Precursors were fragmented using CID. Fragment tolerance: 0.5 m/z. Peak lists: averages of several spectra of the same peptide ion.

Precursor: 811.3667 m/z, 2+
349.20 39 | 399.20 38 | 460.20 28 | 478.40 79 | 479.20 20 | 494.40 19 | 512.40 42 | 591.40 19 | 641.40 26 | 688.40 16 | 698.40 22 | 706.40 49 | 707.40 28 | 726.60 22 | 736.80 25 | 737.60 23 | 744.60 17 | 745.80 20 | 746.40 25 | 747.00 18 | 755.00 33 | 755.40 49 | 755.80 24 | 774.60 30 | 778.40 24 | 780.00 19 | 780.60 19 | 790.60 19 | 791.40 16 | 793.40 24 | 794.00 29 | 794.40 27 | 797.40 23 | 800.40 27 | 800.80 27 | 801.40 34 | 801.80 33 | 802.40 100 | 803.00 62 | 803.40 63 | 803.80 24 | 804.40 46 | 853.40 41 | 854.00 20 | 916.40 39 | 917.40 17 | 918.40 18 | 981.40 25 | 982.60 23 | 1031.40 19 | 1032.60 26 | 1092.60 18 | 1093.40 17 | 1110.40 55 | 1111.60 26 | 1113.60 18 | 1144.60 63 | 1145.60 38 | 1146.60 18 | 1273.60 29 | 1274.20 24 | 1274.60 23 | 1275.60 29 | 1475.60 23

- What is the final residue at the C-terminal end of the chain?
  Lysine, written K.

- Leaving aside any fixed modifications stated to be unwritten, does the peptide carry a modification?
  Yes. Modification(s): acetylation on the N-terminus and oxidation on M8.

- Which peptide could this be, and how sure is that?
  1) [Acetyl]-ALDGIEQM[Oxidation]DIEDSK (confidence 0.99)

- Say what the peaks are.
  [(349.20, "y3"), (399.20, "b4"), (460.20, "y4-H2O"), (478.40, "y4"), (479.20, "y4 isotope"), (512.40, "b5"), (591.40, "y5"), (641.40, "b6"), (688.40, "y6-H2O"), (698.40, "y12++"), (706.40, "y6"), (707.40, "y6 isotope"), (755.00, "y13++"), (802.40, "precursor-H2O++"), (853.40, "y7"), (916.40, "b8"), (917.40, "b8 isotope"), (981.40, "y8"), (1031.40, "b9"), (1110.40, "y9"), (1111.60, "y9 isotope"), (1144.60, "b10"), (1145.60, "b10 isotope"), (1273.60, "b11"), (1475.60, "b13")]

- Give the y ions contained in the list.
  y3, y4, y5, y6, y7, y8, y9, y12 and y13.

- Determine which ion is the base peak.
  The peak at m/z 802.40 is assigned to precursor-H2O++, which represents the whole peptide after loss of water.